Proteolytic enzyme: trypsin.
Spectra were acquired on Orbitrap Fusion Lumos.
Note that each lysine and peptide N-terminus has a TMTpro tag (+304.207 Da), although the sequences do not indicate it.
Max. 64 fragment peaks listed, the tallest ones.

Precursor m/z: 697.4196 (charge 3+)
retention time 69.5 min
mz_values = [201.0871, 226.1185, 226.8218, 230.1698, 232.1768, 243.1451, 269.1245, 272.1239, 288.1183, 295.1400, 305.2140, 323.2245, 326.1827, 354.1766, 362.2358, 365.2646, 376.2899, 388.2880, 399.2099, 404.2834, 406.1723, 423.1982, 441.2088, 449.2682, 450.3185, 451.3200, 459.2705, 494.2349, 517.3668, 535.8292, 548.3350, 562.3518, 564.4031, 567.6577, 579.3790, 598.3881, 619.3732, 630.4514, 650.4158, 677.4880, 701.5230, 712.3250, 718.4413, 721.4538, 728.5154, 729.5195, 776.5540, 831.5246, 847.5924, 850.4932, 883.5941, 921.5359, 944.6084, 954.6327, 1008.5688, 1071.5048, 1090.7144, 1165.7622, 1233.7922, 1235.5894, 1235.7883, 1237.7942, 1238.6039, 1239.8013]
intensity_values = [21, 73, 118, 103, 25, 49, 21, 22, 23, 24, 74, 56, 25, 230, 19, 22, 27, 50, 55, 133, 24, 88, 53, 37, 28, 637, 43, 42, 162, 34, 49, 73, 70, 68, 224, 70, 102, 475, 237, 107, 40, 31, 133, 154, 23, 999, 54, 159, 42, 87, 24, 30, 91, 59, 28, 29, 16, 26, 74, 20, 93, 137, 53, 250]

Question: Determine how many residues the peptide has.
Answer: The peptide has 15 residues.

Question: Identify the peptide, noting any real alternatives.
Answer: VILVPGAQSAEAAQK
Match probability: 99%

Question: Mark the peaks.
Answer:
- 729.5195: b4
- 451.3200: y1
- 630.4514: b3
- 650.4158: y3
- 354.1766: PGAQ internal
- 579.3790: y2
- 517.3668: b2
- 721.4538: y4
- 404.2834: b1
- 850.4932: y5
- 305.2140: cleaved tag
- 562.3518: y2-NH3
- 226.1185: PGA internal
- 954.6327: b7
- 441.2088: PGAQS internal
- 701.5230: a4
- 921.5359: y6
- 1008.5688: y7
- 376.2899: a1
- 883.5941: b6
- 288.1183: SAE internal
- 272.1239: AEA internal
- 201.0871: AE internal
Probable co-eluting peptide: GSVAVLIK, 2+, precursor 697.96. Ions: b2 449.2682, b3 548.3350, y2 564.4031, b4 619.3732, y3 677.4880, b5 718.4413, y4 776.5540, b6 831.5246, y5 847.5924, b7 944.6084